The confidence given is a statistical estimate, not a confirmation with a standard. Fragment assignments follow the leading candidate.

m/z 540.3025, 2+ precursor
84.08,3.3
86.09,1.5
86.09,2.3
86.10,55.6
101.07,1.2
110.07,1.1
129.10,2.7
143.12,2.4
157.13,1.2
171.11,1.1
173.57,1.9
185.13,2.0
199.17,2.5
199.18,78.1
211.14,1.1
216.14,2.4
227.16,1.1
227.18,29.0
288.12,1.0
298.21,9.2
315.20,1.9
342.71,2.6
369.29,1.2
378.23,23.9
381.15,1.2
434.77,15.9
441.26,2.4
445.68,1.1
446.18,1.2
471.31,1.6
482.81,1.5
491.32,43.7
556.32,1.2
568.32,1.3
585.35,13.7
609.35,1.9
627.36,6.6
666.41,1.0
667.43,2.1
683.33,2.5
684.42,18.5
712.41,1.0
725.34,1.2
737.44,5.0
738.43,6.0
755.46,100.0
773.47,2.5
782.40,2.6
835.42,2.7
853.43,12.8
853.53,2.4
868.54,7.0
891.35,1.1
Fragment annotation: 84.08 is K-NH3 immonium, 86.10 is L/I immonium, 129.10 is y1-H2O, 143.12 is internal AV-CO, 157.13 is internal IA-CO, 171.11 is internal AV, 185.13 is internal IA, 199.18 is a2, 216.14 is y2-H3PO4, 227.18 is b2, 298.21 is b3, 315.20 is y3-H3PO4, 342.71 is y6-H3PO4 2+, 378.23 is y7-H3PO4 2+, 434.77 is y8-H3PO4 2+, 441.26 is internal AVNR, 471.31 is y4-H3PO4, 491.32 is precursor-H3PO4 2+, 585.35 is y5-H3PO4, 667.43 is b6, 683.33 is y5, 684.42 is y6-H3PO4, 755.46 is y7-H3PO4, 782.40 is y6, 835.42 is y7-H2O, 853.43 is y7, 868.54 is y8-H3PO4
Matches: {"LIAVNRVS[Phospho]K": "firm"}
Precursor error: +0.4 ppm

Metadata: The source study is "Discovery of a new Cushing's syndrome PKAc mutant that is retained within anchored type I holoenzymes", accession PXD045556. The study's record names Escherichia coli and Homo sapiens. Purified recombinant PKAc was reduced, alkylated and digested with trypsin (or elastase), then cleaned up on SCX stage tips. Nano-LC on an Easy-Spray C18 column, 60-min gradient, Orbitrap Fusion with HCD data-dependent MS/MS. Sample conditions: material: purified recombinant PKA catalytic subunit; genotype: PKAc W196G; method: nano-LC C18, Orbitrap Fusion, HCD DDA.